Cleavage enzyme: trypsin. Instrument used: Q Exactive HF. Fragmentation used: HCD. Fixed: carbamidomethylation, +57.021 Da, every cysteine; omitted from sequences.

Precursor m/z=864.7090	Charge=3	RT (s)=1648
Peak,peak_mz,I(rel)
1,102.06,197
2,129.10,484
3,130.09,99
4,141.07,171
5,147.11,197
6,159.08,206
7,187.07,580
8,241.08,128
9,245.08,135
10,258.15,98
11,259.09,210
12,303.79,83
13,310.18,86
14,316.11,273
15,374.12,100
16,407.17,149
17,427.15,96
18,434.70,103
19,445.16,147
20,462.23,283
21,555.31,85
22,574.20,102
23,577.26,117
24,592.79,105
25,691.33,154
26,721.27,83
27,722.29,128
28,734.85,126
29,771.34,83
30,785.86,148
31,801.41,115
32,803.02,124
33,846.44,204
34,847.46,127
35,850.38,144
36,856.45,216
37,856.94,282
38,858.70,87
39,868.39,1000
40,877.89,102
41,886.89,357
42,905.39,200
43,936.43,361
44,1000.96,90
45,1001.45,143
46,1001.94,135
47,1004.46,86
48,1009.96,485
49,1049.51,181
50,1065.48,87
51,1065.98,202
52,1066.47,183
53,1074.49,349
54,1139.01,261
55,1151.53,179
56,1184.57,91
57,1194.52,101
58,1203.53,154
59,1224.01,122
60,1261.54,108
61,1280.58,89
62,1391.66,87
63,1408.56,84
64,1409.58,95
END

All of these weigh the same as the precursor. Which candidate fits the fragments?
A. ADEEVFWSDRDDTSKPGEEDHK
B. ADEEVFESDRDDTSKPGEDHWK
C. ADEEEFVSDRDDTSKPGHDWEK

Answer: C

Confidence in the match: very high
Labelled peaks: y1+ (147.11), y3+ (462.23), y4+ (577.26), y6+ (771.34), y7+ (868.39), y7++ (434.70), y10+ (1184.57), y10++ (592.79), y13++ (785.86), y15++ (886.89), y16++ (936.43), y17++ (1009.96), y18++ (1074.49), y19++ (1139.01), y20++ (1203.53), b2+ (187.07), b3+ (316.11), b4+ (445.16), b5+ (574.20), b6+ (721.27), b12+ (1408.56), y1-H2O+ (129.10), y1-NH3+ (130.09), y2-H2O+ (258.15), y7-H2O+ (850.38), y15-H2O++ (877.89), y17-H2O++ (1000.96), y17-NH3++ (1001.45), y18-H2O++ (1065.48), y18-NH3++ (1065.98), y20-H2O++ (1194.52), b4-H2O+ (427.15), a2+ (159.08), parent-H2O+++ (858.70), int. EE-H2O (241.08), int. DE (245.08), int. EE (259.09), int. DEE (374.12), int. PGHD (407.17), int. PGHDWE (722.29), imm(E) (102.06)